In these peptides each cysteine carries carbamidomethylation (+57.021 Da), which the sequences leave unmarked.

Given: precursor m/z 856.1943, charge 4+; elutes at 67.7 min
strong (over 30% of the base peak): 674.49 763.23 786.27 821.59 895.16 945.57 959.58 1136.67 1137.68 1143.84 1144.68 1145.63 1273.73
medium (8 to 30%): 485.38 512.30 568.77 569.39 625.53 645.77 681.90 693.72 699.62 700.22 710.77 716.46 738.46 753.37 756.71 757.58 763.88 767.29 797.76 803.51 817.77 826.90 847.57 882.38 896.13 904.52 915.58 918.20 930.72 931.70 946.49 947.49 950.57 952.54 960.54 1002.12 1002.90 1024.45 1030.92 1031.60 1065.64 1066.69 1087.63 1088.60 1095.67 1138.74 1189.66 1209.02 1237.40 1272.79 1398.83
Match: LGFSHPVIVDAPEGITFAVENPTHFSVQGIDK (0.90)
Elemental formula: C157H237N39O47 | Theoretical neutral mass: 3420.7354 Da | Error: +3.7 ppm | Cleavages seen: 9 of 31 | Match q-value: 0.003 | Observed mass: 3420.748 Da | Peptide ends: one end was not made by the enzyme
Explained peaks: 1143.84 y21 2+; 1136.67 b11; 895.16 y16 2+; 945.57 y17 2+; 821.59 y15 2+; 1137.68 b11 isotope; 1030.92 y19 2+; 1031.60 b20-H2O 2+; 767.29 b15 2+; 950.57 b9; 817.77 b16 2+; 568.77 b11 2+; 1065.64 b10; 738.46 b7; 1066.69 b10 isotope; 1002.12 y18 2+

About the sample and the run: The sample originates from Cutibacterium granulosum DSM 20700. Peptides were produced with trypsin as the protease. Instrument: Orbitrap Fusion Lumos (fragmentation by CID). Fragments were measured at unit resolution, so match them within 0.5 m/z.